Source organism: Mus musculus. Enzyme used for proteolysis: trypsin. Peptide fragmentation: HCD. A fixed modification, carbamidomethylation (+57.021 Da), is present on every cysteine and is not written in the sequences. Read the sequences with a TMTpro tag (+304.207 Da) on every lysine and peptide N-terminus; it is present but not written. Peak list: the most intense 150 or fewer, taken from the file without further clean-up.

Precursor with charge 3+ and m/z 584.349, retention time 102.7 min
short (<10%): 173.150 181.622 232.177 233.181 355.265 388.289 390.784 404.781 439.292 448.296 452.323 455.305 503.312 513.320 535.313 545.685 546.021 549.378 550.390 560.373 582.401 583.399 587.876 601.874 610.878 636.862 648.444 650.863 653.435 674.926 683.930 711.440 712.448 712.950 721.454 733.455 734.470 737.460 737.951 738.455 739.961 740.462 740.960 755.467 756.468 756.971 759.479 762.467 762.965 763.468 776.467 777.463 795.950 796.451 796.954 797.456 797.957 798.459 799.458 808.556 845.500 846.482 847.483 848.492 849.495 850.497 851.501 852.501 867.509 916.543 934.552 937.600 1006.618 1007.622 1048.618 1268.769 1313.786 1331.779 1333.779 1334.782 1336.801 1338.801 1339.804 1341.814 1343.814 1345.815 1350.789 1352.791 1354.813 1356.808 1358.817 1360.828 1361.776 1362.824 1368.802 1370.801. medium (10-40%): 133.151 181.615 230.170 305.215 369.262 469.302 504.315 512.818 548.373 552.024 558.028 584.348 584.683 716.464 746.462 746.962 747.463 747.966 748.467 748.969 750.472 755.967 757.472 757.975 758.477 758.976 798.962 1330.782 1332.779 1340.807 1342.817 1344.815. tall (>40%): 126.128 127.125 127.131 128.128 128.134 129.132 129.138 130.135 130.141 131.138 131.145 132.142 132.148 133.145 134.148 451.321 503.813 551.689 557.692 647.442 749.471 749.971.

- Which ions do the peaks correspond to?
  451.321 y1 +K, 550.390 y2 +V, 647.442 y3 +P, 369.262 b1(2+) +K, 808.556 b2 +A, 404.781 b2(2+), 937.600 b3 +E, 469.302 b3(2+), 650.863 b6(2+) +S(ph)PV, 716.464 y4-H3PO4, 845.500 y5-H3PO4, 916.543 y6-H3PO4, 1006.618 b4-H3PO4, 503.813 b4-H3PO4(2+), 601.874 b6-H3PO4(2+), 551.689 prec-H3PO4(3+), 584.348 prec(3+), 305.215 intact tag, 126.128 tag reporter, 127.125 tag reporter, 127.131 tag reporter, 128.128 tag reporter, 128.134 tag reporter, 129.132 tag reporter, 129.138 tag reporter, 130.135 tag reporter, 130.141 tag reporter, 131.138 tag reporter, 131.145 tag reporter, 132.142 tag reporter, 132.148 tag reporter, 133.145 tag reporter, 133.151 tag reporter, 134.148 tag reporter, 452.323 y1 13C, 504.315 b4-H3PO4(2+) 13C, 552.024 prec-H3PO4(3+) 13C, 584.683 prec(3+) 13C, 648.444 y3 13C, 1007.622 b4-H3PO4 13C

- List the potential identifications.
  KAES(ph)PVK (near certain)

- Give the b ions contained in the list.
  b1, b2, b3 and b6.

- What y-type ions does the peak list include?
  y1, y2 and y3.